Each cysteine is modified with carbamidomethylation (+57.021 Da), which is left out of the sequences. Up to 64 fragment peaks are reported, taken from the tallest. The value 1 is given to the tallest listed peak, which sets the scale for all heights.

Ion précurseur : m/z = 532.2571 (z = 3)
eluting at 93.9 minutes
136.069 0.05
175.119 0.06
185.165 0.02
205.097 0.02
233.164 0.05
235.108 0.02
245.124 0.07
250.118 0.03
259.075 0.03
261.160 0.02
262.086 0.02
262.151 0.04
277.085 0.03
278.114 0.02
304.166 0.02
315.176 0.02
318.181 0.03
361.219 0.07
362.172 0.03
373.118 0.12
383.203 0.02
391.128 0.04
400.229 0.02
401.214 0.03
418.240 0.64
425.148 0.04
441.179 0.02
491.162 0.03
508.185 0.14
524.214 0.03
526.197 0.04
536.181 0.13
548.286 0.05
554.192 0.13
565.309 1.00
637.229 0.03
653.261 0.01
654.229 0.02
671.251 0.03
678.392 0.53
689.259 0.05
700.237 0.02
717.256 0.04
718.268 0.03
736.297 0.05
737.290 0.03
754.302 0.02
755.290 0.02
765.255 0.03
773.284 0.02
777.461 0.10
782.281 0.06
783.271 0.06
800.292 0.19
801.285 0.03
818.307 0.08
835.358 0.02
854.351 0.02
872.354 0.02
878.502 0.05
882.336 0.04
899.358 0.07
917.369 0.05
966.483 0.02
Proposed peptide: EM[Oxidation]NYYTVLFGVSR
Assignment confidence: very strong
Modified residues: oxidation on M2 | Theoretical neutral mass: 1593.7497 Da | Error: -0.2 ppm | Cleavages seen: 11 of 12 | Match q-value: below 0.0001 | Precursor neutral mass: 1593.749 Da | Residues the ladder does not order: E1-M2
Peak identities:
175.119 → y1 +R
262.151 → y2 +S
361.219 → y3 +V
418.240 → y4 +G
565.309 → y5 +F
678.392 → y6 +L
777.461 → y7 +V
878.502 → y8 +T
277.085 → b2 +EM[Oxidation]
391.128 → b3 +N
554.192 → b4 +Y
717.256 → b5 +Y
818.307 → b6 +T
917.369 → b7 +V
245.124 → y2-17
400.229 → y4-18
401.214 → y4-17
548.286 → y5-17
259.075 → b2-18
373.118 → b3-18
536.181 → b4-18
754.302 → b6-64
800.292 → b6-18
899.358 → b7-18
526.197 → a4
689.259 → a5
205.097 → internal-FG
233.164 → internal-LF-28
250.118 → internal-NY-28
261.160 → internal-LF
262.086 → internal-M[Oxidation]N
278.114 → internal-NY
304.166 → internal-FGV
318.181 → internal-LFG
425.148 → internal-M[Oxidation]NY
441.179 → internal-NYY

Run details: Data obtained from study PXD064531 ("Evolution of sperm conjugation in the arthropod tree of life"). Recorded for this sample: organism: Cuerna striata; material: spermatostyles (pooled from several males); extract: SDS-PAGE gel slice, in-gel tryptic digest; fraction: gel slice 2. Enzyme used for proteolysis: trypsin. What were the spectra measured on? Orbitrap Fusion Lumos.